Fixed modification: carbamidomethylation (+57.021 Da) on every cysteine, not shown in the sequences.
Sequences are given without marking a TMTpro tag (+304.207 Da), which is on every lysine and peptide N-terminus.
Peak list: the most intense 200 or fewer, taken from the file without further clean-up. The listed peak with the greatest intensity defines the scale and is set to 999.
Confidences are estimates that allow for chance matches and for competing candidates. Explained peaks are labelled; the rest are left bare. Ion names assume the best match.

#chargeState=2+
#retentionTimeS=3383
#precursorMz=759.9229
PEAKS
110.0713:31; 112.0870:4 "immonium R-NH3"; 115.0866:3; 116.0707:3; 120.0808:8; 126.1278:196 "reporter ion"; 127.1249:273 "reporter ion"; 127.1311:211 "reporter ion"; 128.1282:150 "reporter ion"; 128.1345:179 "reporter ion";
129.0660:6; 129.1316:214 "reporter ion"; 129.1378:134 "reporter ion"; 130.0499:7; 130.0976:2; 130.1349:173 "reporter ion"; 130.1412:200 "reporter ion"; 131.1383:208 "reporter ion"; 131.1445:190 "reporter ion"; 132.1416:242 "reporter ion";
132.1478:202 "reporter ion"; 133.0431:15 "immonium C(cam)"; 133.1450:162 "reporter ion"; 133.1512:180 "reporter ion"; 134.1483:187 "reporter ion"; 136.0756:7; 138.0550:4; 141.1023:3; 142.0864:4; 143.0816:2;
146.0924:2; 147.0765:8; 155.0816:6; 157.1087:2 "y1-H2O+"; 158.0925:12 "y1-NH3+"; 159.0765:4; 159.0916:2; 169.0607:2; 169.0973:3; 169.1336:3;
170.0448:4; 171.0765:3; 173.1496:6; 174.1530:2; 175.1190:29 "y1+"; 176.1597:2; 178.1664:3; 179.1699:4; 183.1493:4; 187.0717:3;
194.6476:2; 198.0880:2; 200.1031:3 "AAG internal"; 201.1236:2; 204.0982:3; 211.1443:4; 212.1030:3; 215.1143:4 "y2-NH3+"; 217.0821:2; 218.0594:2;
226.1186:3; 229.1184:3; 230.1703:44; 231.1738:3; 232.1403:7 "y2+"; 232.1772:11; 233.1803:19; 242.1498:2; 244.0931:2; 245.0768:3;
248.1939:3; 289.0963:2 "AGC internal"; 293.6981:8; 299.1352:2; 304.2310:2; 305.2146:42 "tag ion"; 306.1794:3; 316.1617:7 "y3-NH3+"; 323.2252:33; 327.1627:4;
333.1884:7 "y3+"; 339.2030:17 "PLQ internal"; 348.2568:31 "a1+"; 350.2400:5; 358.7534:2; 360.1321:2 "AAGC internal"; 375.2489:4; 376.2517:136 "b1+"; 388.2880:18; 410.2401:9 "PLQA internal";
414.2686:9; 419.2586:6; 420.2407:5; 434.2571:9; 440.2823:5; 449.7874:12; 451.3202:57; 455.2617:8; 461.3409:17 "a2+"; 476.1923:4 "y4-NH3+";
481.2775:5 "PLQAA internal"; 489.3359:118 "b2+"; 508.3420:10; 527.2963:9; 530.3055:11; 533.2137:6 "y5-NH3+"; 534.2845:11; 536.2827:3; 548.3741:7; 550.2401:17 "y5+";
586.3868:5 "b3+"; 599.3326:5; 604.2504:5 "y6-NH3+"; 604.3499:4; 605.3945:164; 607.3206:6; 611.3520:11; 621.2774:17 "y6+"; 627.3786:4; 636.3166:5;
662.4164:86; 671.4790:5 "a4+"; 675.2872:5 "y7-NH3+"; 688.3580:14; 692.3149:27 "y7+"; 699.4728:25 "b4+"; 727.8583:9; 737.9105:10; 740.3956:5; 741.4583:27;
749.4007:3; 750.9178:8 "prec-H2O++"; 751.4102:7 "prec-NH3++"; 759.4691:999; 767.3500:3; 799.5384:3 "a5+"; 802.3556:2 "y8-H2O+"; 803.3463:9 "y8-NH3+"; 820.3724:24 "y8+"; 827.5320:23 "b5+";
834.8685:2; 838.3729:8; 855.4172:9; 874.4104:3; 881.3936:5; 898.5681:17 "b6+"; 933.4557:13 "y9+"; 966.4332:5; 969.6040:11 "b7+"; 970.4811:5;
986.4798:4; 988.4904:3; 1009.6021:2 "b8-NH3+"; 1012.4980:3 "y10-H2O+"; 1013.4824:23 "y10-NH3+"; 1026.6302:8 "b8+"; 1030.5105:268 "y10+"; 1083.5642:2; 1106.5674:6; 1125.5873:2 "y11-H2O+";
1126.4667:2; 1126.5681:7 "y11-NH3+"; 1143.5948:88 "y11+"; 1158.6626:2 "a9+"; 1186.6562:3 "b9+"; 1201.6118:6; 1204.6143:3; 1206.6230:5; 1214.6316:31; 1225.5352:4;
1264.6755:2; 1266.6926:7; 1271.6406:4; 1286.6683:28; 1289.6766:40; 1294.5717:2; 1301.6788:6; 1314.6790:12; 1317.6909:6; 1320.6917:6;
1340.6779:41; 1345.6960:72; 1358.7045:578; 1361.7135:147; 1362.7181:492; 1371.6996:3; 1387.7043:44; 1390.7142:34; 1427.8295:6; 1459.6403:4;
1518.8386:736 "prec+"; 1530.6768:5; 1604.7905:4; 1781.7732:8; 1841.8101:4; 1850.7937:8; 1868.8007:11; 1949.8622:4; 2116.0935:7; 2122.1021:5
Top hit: ALPLQAAGCTGR
Probability correct: 0.99
Could also be: none close
Bond coverage: 11 of 11 | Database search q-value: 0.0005 | Protein: T-box brain transcription factor 1 (Tbr1, D4A6N8)

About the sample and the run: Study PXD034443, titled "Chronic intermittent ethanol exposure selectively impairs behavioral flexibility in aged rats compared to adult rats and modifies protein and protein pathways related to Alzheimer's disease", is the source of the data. The sample originates from Rattus norvegicus. Recorded for this sample: material: hippocampus; time: young adult (8 weeks old at start); tmt mix: ethanol gavage and water gavage rats; fraction: 10. The peptides result from digestion with trypsin. Which instrument? Q Exactive HF.